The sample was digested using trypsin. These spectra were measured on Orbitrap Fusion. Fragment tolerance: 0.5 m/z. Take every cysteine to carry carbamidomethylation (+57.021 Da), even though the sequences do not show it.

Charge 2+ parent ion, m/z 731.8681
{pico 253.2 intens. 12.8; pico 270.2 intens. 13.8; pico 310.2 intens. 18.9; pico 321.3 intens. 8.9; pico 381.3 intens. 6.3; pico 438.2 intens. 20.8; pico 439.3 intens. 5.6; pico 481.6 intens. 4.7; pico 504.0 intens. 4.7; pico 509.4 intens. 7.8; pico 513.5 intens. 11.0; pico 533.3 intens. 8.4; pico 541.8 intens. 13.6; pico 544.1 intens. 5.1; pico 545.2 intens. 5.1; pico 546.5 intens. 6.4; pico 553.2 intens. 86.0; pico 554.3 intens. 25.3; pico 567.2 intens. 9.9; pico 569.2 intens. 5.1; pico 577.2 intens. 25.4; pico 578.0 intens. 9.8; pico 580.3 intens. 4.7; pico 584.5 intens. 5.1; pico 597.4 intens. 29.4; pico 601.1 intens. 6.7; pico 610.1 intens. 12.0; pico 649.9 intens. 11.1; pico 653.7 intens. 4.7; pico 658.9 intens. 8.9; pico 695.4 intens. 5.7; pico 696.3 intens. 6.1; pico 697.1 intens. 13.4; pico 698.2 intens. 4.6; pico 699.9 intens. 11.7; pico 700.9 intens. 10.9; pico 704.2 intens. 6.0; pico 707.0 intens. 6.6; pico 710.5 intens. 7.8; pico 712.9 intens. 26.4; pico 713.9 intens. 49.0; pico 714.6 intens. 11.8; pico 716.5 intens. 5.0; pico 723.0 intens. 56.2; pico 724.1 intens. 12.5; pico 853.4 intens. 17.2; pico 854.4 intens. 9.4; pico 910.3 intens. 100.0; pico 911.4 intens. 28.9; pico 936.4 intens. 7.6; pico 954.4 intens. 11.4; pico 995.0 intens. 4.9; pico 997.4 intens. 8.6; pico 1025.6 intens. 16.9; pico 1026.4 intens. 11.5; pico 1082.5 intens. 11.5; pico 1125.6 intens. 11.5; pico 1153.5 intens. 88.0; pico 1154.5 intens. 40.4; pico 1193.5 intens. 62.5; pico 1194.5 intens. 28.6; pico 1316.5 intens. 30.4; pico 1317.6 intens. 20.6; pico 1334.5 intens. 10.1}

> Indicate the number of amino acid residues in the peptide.
It contains 14 residues.

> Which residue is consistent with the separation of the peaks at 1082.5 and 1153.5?
The match is alanine (A): gap 71.0, residue mass 71.0.

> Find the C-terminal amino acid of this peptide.
Lysine, symbol K.

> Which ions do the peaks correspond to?
y_2: 310.2
y_3: 381.3
y_5: 509.4
y_9: 910.3
y_12: 1193.5
y_12 2+: 597.4
b_2: 270.2
b_5: 553.2
b_9: 954.4
b_11: 1082.5
b_11 2+: 541.8
b_12: 1153.5
b_12 2+: 577.2
b_13: 1316.5
b_13 2+: 658.9
b_2-NH3: 253.2
b_9-H2O: 936.4
a_7: 696.3
a_10: 997.4
b_4 or y_4: 438.2
y_10 2+ or b_10 2+: 513.5
y_6 or b_6: 610.1
y_8 or b_8: 853.4
b_10 or y_10: 1025.6
p-H2O 2+: 723.0
b_5 iso1: 554.3
y_9 iso1: 911.4
b_12 iso1: 1154.5
y_12 iso1: 1194.5
b_13 iso1: 1317.6

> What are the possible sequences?
LRPADGNETAGAYK
Conf.: 99%
Competing matches: none found

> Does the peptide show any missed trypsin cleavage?
None were missed.

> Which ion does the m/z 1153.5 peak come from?
m/z 1153.5 is labelled b_12, which refers to the first 12 residues (LRPADGNETAGA), charge 1+.

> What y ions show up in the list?
y2, y3, y5, y9 and y12.

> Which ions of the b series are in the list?
b2, b5, b9, b11, b12 and b13.